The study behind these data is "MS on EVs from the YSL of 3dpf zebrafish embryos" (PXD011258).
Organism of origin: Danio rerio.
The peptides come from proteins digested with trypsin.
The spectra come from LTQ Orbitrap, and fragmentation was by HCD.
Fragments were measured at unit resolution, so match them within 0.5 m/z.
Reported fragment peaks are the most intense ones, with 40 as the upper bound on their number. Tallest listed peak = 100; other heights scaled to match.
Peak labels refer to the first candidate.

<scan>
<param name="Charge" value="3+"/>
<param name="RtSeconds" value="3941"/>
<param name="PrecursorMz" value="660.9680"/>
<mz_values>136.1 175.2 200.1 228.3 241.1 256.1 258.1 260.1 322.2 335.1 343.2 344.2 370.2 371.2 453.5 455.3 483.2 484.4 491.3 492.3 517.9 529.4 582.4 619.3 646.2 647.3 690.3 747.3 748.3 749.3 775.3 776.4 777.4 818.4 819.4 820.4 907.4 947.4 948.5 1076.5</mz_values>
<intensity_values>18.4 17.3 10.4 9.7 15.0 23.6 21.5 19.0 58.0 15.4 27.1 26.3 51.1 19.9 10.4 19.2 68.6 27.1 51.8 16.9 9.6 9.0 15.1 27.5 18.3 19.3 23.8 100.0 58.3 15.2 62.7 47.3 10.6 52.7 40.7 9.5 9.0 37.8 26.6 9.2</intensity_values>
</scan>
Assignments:
136.1 → imm(Y)
175.2 → y1
256.1 → b2
335.1 → y2
370.2 → b3
455.3 → a4
483.2 → b4
484.4 → b4 iso1
491.3 → y4
492.3 → y4 iso1
517.9 → b8(2+)
529.4 → y10-H2O(2+)
582.4 → b9(2+)
619.3 → y5
646.2 → b5 or b11(2+)
690.3 → y6
747.3 → y7
748.3 → y7 iso1
775.3 → b6
818.4 → y8
947.4 → y9
948.5 → y9 iso1
Best hit: [Delta:H(2)C(2)]-TQNIYEMQEAGAQGVC[Carbamidomethyl]R (0.90)
Theoretical neutral mass: 1979.8829 Da | Precursor mass error: -0.4 ppm | Observed mass: 1979.882 Da